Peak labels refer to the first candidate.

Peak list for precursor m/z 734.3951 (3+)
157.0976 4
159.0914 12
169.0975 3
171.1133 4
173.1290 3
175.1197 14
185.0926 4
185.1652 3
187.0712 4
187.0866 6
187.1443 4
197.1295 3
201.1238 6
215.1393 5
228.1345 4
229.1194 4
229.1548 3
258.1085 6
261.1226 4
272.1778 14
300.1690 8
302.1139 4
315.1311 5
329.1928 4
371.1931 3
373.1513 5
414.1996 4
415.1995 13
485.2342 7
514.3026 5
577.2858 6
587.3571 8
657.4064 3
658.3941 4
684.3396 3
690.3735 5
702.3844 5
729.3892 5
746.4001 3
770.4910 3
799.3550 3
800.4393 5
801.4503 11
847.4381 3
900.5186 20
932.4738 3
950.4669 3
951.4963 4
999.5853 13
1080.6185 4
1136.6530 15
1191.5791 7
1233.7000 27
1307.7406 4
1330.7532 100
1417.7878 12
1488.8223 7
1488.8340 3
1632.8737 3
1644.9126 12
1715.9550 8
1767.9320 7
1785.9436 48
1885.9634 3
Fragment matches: 175.1197 y1, 587.3571 y5, 702.3844 y6, 801.4503 y7, 900.5186 y8, 999.5853 y9, 1136.6530 y10, 1233.7000 y11, 1330.7532 y12, 1417.7878 y13, 1488.8223 y14, 1644.9126 y16, 1715.9550 y17, 300.1690 b2, 415.1995 b3, 272.1778 a2, 157.0976 internal GV, 171.1133 internal VA, 185.0926 internal SP, 187.0712 internal DA, 201.1238 internal VE-CO, 228.1345 internal AGV, 229.1194 internal VE, 258.1085 internal DAA, 302.1139 internal WD, 315.1311 internal DAAG, 373.1513 internal WDA, 159.0914 imm(W)
First choice: LWDAAGVASPPHVVVDVEALR (99%)
Modifications: none
Intensity explained: 65%
Protein's organism: Streptomyces rimosus
Neutral mass: 2200.163 Da

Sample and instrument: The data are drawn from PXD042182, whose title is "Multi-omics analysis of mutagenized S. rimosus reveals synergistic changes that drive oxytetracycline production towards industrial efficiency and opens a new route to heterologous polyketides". The origin of the sample is Streptomyces rimosus subsp. rimosus. Sample conditions: material: cells. Digestion enzyme: trypsin. Note that the instrument was Q Exactive HF. Peaks come from MaxQuant's processed lists, in which most multiply charged fragments are given as 1+.